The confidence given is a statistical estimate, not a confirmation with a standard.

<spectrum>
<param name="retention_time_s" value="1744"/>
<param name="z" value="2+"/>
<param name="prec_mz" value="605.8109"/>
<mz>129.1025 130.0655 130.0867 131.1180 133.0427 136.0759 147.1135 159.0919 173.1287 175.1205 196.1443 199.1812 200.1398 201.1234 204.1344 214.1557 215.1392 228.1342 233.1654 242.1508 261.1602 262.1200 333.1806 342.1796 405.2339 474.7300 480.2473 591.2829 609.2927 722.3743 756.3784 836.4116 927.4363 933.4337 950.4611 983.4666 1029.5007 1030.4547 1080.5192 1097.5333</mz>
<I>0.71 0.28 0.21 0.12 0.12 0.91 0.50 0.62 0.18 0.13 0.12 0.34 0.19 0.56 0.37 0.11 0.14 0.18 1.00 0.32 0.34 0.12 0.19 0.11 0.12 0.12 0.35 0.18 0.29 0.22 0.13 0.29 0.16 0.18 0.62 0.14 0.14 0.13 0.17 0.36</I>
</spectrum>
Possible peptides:
1. IFNNLEFEGK | very high
Precursor mass error: +3.5 ppm
Cleavages seen: 9 of 9
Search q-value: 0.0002
Precursor neutral mass: 1209.607 Da
Order not shown by the fragments: none
Fragment ions: 129.1025 y1-18, 130.0867 y1-17, 147.1135 y1, 200.1398 NL-28 internal, 204.1344 y2, 228.1342 NL internal, 233.1654 a2, 261.1602 b2, 262.1200 FN internal, 333.1806 y3, 342.1796 NNL internal, 480.2473 y4, 591.2829 y5-18, 609.2927 y5, 722.3743 y6, 836.4116 y7, 933.4337 y8-17, 950.4611 y8, 1080.5192 y9-17, 1097.5333 y9

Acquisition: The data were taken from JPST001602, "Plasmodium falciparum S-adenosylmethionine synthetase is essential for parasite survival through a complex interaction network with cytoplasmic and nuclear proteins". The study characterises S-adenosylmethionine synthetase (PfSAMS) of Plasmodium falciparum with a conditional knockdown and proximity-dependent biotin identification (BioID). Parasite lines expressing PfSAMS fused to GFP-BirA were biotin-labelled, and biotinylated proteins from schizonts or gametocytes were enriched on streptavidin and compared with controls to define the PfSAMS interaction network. Experimental condition: organism: Plasmodium falciparum; strain: NF54; extract: streptavidin pull-down of biotinylated proteins; method: nanoLC-MS/MS Orbitrap Exploris 480 DDA positive mode. Peptides were generated by digestion with trypsin. How were the ions fragmented? By HCD.